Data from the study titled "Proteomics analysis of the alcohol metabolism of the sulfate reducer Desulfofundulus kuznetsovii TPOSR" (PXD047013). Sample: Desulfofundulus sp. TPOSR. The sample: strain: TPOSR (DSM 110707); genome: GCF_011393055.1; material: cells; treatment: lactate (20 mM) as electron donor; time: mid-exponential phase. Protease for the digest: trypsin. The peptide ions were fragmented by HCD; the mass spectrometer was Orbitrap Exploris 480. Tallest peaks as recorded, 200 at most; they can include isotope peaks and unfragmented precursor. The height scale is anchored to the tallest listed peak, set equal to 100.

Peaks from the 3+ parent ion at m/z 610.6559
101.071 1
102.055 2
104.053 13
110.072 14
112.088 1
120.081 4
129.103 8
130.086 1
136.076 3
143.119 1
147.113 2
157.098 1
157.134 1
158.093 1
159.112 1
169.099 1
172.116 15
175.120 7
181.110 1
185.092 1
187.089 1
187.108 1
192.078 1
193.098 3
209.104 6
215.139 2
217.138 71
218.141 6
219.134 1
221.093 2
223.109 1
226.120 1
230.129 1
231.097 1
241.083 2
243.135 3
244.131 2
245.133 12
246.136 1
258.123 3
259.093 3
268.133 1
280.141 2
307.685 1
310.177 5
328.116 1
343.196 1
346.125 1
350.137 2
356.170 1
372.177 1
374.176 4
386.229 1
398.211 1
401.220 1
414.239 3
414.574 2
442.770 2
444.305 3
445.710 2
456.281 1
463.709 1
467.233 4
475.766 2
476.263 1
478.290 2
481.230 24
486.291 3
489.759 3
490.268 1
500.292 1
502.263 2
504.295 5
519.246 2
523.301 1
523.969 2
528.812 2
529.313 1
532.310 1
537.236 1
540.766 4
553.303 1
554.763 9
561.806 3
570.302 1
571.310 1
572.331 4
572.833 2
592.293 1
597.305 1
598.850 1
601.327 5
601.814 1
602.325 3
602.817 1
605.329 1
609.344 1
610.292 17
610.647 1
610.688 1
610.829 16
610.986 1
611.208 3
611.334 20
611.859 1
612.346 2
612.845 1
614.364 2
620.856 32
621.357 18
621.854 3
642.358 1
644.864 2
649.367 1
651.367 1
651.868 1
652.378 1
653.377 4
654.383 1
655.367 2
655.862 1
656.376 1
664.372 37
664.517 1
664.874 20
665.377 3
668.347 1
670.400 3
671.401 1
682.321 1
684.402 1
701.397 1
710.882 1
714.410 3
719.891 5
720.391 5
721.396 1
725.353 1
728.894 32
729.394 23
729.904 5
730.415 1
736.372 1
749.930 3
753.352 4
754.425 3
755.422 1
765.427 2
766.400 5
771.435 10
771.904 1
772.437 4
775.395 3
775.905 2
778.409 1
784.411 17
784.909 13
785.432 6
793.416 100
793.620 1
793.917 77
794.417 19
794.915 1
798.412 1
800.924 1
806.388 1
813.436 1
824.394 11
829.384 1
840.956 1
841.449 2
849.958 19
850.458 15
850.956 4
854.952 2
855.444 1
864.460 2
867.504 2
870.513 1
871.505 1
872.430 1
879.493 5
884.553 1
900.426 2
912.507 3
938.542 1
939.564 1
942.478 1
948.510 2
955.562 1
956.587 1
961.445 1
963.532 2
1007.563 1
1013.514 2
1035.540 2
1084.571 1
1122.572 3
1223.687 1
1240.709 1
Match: MIEESPSTALTPELRR
Confidence: 99%
Molecular formula: C77H132N22O27S | Theoretical neutral mass: 1828.9353 Da | Share of listed intensity explained: 63% | Bonds covered: 13 of 15 | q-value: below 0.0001 | From protein: Biotin carboxylase (SAMN02745219_01776, A0A1M6GLE0) | Position in protein: 238-253 | Observed mass: 1828.946 Da | Stretches of unproven order: P12-E13, L14-R15
Fragment ions: 175.12 -> y1, 444.31 -> y3, 670.40 -> y5, 386.23 -> y6++, 442.77 -> y7++, 478.29 -> y8++, 528.81 -> y9++, 572.33 -> y10++, 1240.71 -> y11, 620.86 -> y11++, 664.37 -> y12++, 728.89 -> y13++, 793.42 -> y14++, 849.96 -> y15++, 245.13 -> b2, 374.18 -> b3, 158.09 -> y1-NH3, 653.38 -> y5-NH3, 754.43 -> y6-NH3, 867.50 -> y7-NH3, 938.54 -> y8-NH3, 1223.69 -> y11-NH3, 612.35 -> y11-NH3++, 655.37 -> y12-H2O++, 719.89 -> y13-H2O++, 784.41 -> y14-H2O++, 840.96 -> y15-H2O++, 841.45 -> y15-NH3++, 217.14 -> a2, 157.10 -> int(SP-CO), 185.09 -> int(SP), 215.14 -> int(LT), 231.10 -> int(EE-CO), 241.08 -> int(EE-H2O), 243.14 -> int(IE), 259.09 -> int(EE), 328.12 -> int(EES-H2O), 346.13 -> int(EES), 372.18 -> int(IEE), 571.31 -> int(PSTALT), 102.06 -> imm(E), 104.05 -> imm(M), 112.09 -> imm(R-NH3), 218.14 -> a2 isotope, 246.14 -> b2 isotope, 529.31 -> y9++ isotope, 572.83 -> y10++ isotope, 612.85 -> y11-NH3++ isotope, 621.36 -> y11++ isotope, 621.85 -> y11++ 2nd isotope, 654.38 -> y5-NH3 isotope, 655.86 -> y12-H2O++ isotope, 664.87 -> y12++ isotope, 665.38 -> y12++ 2nd isotope, 671.40 -> y5 isotope, 720.39 -> y13-H2O++ isotope, 729.39 -> y13++ isotope, 755.42 -> y6-NH3 isotope, 784.91 -> y14-H2O++ isotope, 793.92 -> y14++ isotope, 794.42 -> y14++ 2nd isotope, 794.92 -> y14++ 3rd isotope, 850.46 -> y15++ isotope, 850.96 -> y15++ 2nd isotope